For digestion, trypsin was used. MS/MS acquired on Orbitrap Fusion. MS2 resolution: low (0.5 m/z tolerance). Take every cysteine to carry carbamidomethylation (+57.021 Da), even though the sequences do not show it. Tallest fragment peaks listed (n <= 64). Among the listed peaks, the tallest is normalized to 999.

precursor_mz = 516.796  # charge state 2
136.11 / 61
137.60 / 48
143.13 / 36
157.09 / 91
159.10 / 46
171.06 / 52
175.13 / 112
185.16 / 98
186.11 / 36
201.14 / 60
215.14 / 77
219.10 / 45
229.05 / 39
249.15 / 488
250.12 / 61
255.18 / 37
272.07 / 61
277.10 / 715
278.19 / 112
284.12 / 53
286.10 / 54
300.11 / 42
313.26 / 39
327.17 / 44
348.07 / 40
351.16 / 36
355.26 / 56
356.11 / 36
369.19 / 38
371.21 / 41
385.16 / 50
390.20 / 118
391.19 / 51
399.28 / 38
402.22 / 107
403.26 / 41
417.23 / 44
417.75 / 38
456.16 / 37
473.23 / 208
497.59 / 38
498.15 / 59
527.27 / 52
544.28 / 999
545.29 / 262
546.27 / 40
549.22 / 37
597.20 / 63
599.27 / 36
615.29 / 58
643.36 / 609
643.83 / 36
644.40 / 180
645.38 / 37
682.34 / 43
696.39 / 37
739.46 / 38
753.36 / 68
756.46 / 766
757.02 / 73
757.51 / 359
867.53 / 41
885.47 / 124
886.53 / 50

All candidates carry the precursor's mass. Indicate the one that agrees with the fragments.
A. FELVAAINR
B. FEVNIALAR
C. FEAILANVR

Answer: A
In terms of matched b and y ions, the counts are 9 for A, 5 for B and 6 for C.

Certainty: firm
Assignments: 175.13 = y1 +R, 402.22 = y3 +IN, 473.23 = y4 +A, 544.28 = y5 +A, 643.36 = y6 +V, 756.46 = y7 +L, 885.47 = y8 +E, 277.10 = b2 +FE, 390.20 = b3 +L, 157.09 = y1-H2O, 272.07 = y2-NH3, 385.16 = y3-NH3, 527.27 = y5-NH3, 739.46 = y7-NH3, 867.53 = y8-H2O, 249.15 = a2, 403.26 = y3 iso1, 545.29 = y5 iso1, 886.53 = y8 iso1